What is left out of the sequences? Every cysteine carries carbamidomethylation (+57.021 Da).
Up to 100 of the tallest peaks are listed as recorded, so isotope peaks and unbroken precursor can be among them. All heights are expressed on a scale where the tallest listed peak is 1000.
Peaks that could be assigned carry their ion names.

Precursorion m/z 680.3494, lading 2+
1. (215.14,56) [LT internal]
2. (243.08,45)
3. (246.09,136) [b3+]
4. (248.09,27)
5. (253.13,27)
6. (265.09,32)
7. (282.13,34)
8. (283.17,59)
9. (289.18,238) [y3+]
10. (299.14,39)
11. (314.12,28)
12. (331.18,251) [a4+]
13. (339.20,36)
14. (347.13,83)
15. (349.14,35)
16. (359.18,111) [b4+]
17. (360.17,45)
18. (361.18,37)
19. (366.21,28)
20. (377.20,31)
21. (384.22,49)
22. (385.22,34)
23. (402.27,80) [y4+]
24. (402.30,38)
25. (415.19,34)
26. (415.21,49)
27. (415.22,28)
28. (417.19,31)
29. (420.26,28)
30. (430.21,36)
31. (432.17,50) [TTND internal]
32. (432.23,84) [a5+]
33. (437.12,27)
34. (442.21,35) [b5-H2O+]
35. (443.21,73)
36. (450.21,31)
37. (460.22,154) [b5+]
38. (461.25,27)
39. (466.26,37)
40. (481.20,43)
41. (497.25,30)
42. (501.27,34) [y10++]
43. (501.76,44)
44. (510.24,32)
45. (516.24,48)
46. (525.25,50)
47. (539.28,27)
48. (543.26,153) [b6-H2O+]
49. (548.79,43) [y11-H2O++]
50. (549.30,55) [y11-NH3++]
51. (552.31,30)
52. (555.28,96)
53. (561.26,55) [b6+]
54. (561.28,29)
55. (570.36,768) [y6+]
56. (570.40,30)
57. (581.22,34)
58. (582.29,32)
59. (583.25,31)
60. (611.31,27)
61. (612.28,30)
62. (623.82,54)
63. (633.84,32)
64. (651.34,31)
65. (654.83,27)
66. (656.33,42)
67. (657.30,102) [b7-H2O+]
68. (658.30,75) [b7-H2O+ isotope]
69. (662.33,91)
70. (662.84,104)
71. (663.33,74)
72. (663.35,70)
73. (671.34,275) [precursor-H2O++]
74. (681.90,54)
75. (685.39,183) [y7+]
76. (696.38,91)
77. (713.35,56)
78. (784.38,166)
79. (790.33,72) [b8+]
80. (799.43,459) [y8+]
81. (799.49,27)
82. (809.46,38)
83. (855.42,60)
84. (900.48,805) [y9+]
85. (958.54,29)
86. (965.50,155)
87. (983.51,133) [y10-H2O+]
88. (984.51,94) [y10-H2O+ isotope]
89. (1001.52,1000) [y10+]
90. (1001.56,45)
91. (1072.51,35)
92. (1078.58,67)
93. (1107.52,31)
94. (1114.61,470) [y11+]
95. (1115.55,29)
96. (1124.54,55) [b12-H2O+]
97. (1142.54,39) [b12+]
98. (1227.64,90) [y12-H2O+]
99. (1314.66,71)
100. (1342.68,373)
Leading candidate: GGMLTTNDPALAAK [99%]
Chemical formula: C57H98N16O20S; Theoretical neutral mass: 1358.6864 Da; Mass error: -1.6 ppm; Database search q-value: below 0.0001; Protein match: WecE-family cell wall biogenesis enzyme (CCNA_00234, A0A0H3C5G4); Position in protein: 201-214; Organism: Caulobacter vibrioides; Termini: one end was not made by the enzyme; Residues whose order the peaks leave open: G1-M3, P9-A10, A13-K14

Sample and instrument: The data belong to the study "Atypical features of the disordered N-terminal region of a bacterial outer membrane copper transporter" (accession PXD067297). Species: Caulobacter vibrioides NA1000. Experimental condition: strain: NA1000; medium: PYE. Cleaved with trypsin. Acquisition was done on timsTOF Pro.